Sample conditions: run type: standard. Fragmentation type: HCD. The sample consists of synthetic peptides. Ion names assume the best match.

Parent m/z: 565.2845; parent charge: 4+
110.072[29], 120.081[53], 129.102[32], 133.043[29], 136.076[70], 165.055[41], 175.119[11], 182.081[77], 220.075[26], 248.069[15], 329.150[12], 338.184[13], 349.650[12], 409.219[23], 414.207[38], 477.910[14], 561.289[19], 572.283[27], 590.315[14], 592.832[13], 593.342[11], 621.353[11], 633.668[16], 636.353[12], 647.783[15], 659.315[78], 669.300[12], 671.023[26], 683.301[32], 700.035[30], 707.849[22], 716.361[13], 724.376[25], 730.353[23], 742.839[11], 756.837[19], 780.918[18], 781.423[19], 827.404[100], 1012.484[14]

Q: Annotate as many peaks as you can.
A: y1 = 175.119, y2 = 338.184, y3 = 409.219, y4 = 572.283, y5 = 659.315, y6 = 730.353, y7 = 827.404, y7²⁺ = 414.207, y9 = 1012.484, y13²⁺ = 724.376, y14²⁺ = 780.918, y16³⁺ = 590.315, y18³⁺ = 671.023, y19³⁺ = 700.035, b2 = 248.069, b6²⁺ = 349.650, b13²⁺ = 716.361, b13³⁺ = 477.910, b13-NH3²⁺ = 707.849, a1 = 133.043, a2 = 220.075, H immonium = 110.072, Y immonium = 136.076, y14²⁺ iso1 = 781.423

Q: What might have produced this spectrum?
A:
1. C(+57.02)SLEAHLAKVHGQPASYAYR (confidence 99%)

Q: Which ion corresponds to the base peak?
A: The signal at m/z 827.404 corresponds to y7, namely the last 7 residues (PASYAYR), charge 1+.